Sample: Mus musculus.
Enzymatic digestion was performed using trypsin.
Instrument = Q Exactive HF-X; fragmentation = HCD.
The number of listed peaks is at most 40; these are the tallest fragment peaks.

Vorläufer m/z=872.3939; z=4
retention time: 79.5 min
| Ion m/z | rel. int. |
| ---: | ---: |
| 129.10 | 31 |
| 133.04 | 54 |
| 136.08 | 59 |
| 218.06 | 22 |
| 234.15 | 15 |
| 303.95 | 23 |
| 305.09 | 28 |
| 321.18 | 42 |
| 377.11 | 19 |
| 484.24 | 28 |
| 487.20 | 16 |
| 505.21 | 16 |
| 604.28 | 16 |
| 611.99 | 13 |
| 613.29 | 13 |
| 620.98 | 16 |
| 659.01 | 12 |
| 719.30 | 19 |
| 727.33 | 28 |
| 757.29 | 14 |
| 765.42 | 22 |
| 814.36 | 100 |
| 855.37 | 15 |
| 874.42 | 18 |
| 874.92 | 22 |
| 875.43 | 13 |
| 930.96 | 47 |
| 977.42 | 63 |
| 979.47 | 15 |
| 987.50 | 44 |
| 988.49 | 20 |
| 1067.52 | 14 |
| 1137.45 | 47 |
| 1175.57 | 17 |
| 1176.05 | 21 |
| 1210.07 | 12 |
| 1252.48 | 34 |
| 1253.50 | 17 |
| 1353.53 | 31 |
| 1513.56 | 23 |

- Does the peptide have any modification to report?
  Yes. Mods: carbamidomethylation on C1, carbamidomethylation on C19 and carbamidomethylation on C22.

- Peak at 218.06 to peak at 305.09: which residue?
  Measured gap 87.03 versus residue mass 87.03: a match to serine (S).

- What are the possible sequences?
  #1 C[Carbamidomethyl]GSSLVDKPFAAKEEQLLC[Carbamidomethyl]TDC[Carbamidomethyl]YSNEYSSK [confident, 99%]

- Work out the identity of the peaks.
  234.15: y_2, 321.18: y_3, 484.24: y_4, 613.29: y_5, 727.33: y_6, 814.36: y_7, 977.42: y_8, 1137.45: y_9, 1252.48: y_10, 1353.53: y_11, 1513.56: y_12, 757.29: y_12^2+, 218.06: b_2, 305.09: b_3, 505.21: b_5, 604.28: b_6, 719.30: b_7, 874.42: b_16^2+, 930.96: b_17^2+, 620.98: b_17^3+, 987.50: b_18^2+, 1067.52: b_19^2+, 1175.57: b_21^2+, 129.10: y_1-H2O, 487.20: b_5-H2O, 133.04: a_1, 377.11: internal C[Carbamidomethyl]TD, 136.08: imm. Y, 874.92: b_16^2+ M+1

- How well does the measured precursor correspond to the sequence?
  The error is +1.1 ppm, given a calculated m/z of 872.3929.

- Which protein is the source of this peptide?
  Four and a half LIM domains protein 2 (Fhl2, O70433), residues 71 to 100.

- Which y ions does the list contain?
  y2, y3, y4, y5, y6, y7, y8, y9, y10, y11 and y12.

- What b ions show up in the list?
  b2, b3, b5, b6, b7, b16, b17, b18, b19 and b21.